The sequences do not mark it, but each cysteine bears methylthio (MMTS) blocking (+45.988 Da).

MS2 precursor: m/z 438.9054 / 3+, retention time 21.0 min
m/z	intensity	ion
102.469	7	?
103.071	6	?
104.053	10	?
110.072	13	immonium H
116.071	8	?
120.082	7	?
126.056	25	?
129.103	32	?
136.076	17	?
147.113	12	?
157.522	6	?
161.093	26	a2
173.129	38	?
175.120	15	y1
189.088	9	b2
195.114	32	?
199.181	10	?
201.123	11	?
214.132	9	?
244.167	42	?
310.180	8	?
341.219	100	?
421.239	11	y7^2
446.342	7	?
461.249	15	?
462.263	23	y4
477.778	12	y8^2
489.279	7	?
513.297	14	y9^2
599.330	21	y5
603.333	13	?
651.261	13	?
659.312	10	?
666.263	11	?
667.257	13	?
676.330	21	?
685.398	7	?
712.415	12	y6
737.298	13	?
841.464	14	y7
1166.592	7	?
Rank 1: TSTALELHSTVR (prob. 0.99)
PTMs: none
Formula: C55H95N17O20
Explained intensity: 25%
Bonds covered: 8 of 11
Source protein: DNA mismatch repair protein MSH1, mitochondrial (MSH1, P25846)
Residues: 369-380
Precursor neutral mass: 1313.694 Da
Residues the ladder does not order: T1-S2, S9-V11

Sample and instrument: This sample is of Saccharomyces cerevisiae origin. Recorded for this sample: material: mitochondria; method: Orbitrap Exploris 480, DDA positive mode. The digesting enzyme was trypsin.